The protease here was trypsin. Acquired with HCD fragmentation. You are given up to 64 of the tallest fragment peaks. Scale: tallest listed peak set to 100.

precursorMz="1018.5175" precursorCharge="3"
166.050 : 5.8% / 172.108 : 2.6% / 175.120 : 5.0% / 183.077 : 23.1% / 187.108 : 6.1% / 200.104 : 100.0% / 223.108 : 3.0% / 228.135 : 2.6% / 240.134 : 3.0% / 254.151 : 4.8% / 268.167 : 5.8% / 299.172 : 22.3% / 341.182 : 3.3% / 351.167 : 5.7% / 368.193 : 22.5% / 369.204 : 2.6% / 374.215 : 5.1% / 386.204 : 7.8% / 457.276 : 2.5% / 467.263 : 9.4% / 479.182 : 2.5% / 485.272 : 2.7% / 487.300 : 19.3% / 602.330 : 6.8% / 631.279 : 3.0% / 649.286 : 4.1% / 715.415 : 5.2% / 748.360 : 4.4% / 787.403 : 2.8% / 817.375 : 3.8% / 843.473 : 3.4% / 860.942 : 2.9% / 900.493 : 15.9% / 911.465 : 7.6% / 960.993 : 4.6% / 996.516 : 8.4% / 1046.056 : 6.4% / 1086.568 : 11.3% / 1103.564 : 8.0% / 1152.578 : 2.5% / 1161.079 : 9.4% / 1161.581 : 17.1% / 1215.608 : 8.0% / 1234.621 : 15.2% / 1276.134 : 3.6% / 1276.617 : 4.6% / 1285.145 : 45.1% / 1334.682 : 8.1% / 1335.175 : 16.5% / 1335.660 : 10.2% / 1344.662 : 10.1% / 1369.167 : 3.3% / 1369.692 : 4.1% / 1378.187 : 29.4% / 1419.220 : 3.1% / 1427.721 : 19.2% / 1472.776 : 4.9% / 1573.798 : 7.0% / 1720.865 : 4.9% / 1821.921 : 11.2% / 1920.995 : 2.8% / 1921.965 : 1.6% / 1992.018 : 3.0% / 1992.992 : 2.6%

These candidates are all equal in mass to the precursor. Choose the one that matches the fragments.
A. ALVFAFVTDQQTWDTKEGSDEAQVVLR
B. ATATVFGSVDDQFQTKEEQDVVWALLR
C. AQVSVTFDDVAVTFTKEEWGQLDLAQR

The answer is C. b and y ions matched in the spectrum: 2 for A, 1 for B and 32 for C.

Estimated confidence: very high
Fragment matches: 175.120 (y1); 374.215 (y3); 487.300 (y4); 602.330 (y5); 715.415 (y6); 843.473 (y7); 900.493 (y8); 1086.568 (y9); 1215.608 (y10); 1344.662 (y11); 1573.798 (y13); 787.403 (y13^2); 1720.865 (y14); 860.942 (y14^2); 1821.921 (y15); 911.465 (y15^2); 1920.995 (y16); 960.993 (y16^2); 1992.018 (y17); 996.516 (y17^2); 1046.056 (y18^2); 1103.564 (y19^2); 1161.079 (y20^2); 1234.621 (y21^2); 1285.145 (y22^2); 1334.682 (y23^2); 1378.187 (y24^2); 1427.721 (y25^2); 200.104 (b2); 299.172 (b3); 386.204 (b4); 485.272 (b5); 1152.578 (y20-NH3^2); 1276.134 (y22-H2O^2); 1276.617 (y22-NH3^2); 1369.167 (y24-H2O^2); 1369.692 (y24-NH3^2); 1419.220 (y25-NH3^2); 183.077 (b2-NH3); 368.193 (b4-H2O); 467.263 (b5-H2O); 172.108 (a2); 457.276 (a5); 187.108 (internal-VS); 228.135 (internal-QV); 479.182 (internal-TFDD); 1161.581 (y20^2 iso1); 1335.175 (y23^2 iso1)